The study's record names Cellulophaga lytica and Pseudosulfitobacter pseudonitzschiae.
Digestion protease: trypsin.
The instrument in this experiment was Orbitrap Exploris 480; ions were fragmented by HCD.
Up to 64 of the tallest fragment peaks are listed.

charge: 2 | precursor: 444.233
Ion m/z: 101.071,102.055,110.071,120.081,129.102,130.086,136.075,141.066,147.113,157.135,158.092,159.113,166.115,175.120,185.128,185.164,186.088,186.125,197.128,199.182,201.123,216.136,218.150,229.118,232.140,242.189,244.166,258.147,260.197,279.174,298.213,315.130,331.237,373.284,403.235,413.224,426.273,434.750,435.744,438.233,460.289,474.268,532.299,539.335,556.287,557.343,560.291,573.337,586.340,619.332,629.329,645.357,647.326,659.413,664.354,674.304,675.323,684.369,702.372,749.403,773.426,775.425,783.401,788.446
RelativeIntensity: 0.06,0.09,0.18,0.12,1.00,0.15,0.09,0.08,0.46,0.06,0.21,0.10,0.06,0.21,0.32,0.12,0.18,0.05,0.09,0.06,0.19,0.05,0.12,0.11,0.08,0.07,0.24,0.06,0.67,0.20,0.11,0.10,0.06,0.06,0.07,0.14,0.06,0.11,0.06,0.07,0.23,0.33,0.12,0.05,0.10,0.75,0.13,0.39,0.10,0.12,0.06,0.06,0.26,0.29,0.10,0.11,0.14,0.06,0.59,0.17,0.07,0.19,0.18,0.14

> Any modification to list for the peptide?
No modification to report.

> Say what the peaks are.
{"imm. E": 102.055, "a2": 158.092, "y1": 175.120, "b2": 186.088, "b3": 315.130, "y3": 403.235, "y4": 474.268, "y5": 573.337, "y6-H2O": 684.369, "y6": 702.372}

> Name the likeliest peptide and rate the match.
NAEVAVER
Confidence: firm
Looks chimeric with: RQQFSKPSVVR, charge 3, m/z 444.59; its peaks: b3 413.224, y4 460.289, y5 557.343, b5 647.326, b6 775.425